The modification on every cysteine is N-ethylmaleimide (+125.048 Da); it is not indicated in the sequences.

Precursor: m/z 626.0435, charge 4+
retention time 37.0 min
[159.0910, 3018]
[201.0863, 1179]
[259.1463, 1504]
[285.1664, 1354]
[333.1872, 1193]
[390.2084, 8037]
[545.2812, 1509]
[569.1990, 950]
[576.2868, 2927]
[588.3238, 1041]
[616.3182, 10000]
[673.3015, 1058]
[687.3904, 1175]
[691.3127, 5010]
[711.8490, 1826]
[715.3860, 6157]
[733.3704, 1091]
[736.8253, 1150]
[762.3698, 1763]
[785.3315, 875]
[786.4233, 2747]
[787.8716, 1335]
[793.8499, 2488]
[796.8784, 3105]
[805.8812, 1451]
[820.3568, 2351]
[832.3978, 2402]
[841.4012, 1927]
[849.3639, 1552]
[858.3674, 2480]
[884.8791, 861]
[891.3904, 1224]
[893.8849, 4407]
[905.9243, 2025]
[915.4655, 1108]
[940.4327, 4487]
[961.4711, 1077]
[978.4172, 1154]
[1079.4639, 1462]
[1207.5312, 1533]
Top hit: RQPYAVAENAGHQTSAES[Formyl]WGTGR
Confidence: 90%
Molecular formula: C105H157N35O37 | Theoretical neutral mass: 2500.1480 Da | Precursor error: -1.2 ppm | Explained intensity: 89% | Bond coverage: 16 of 22 | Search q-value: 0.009 | Measured neutral mass: 2500.145 Da | Residues whose order the peaks leave open: R1-Q2, P3-Y4, A10-H12, T21-R23
Ion assignments: 159.0910 imm W, 201.0863 AE internal, 285.1664 b2, 333.1872 y3, 390.2084 y4, 545.2812 b4, 576.2868 y5, 588.3238 a5, 616.3182 b5, 673.3015 y6-H2O, 687.3904 a6, 691.3127 y6, 711.8490 b13²⁺, 715.3860 b6, 736.8253 y14²⁺, 762.3698 b14²⁺, 785.3315 y15-NH3²⁺, 786.4233 b7, 793.8499 y15²⁺, 796.8784 b15-H2O²⁺, 805.8812 b15²⁺, 820.3568 y7, 832.3978 b16-H2O²⁺, 841.4012 b16²⁺, 849.3639 y16-H2O²⁺, 858.3674 y16²⁺, 884.8791 y17-H2O²⁺, 891.3904 y8, 893.8849 y17²⁺, 905.9243 b17²⁺, 915.4655 b8, 978.4172 y9, 1079.4639 y10, 1207.5312 y11

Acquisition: Species in the dataset: Yarrowia lipolytica and Rhodotorula toruloides. Experimental condition: strain: IFO0880; material: cells; method: label-free data-dependent acquisition, Orbitrap Fusion Lumos. Enzyme: trypsin. Fragmentation was done with HCD.